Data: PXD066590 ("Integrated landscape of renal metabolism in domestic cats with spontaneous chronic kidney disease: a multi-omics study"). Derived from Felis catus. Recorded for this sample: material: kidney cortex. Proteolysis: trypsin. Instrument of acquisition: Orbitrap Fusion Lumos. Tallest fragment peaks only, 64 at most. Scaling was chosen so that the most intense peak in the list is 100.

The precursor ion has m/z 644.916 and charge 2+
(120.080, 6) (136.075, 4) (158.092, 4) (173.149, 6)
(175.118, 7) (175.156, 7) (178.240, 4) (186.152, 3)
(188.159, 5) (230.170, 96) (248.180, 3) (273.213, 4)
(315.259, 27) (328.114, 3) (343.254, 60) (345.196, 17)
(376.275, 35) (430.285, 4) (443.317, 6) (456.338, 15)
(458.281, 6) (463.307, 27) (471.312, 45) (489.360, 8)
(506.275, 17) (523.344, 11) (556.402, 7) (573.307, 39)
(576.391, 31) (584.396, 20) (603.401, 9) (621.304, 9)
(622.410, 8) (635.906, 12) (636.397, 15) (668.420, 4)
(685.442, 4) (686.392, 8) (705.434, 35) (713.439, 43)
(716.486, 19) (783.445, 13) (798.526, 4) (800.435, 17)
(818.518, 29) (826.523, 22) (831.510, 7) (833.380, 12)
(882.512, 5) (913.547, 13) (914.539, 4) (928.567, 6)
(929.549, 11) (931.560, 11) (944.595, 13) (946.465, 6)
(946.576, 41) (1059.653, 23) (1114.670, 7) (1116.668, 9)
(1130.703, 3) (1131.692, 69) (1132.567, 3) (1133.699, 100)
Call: [+229.1629]-LQLELSK[+229.1629]
Chance of being right: 0.99
Other possibilities: nothing close
Molecular formula: C53[13C]8H107N11[15N]2O16 | Monoisotopic mass: 1287.8168 Da | Cleavages seen: 6 of 6 | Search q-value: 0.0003 | From protein: Lamin A/C (LMNA, A0ABI7X951) | Organism: Felis catus | Measured neutral mass: 1287.817 Da
Ions assigned: cleaved tag 230.170; a1 315.259; b1 343.254; y1 376.275; a2 443.317; y2 463.307; b2 471.312; a3 556.402; y3 576.391; b3 584.396; precursor-H2O++ 635.906; precursor-NH3++ 636.397; a4 685.442; y4 705.434; b4 713.439; a5 798.526; y5 818.518; b5 826.523; b6 913.547; y6-H2O 928.567; y6-NH3 929.549; y6 946.576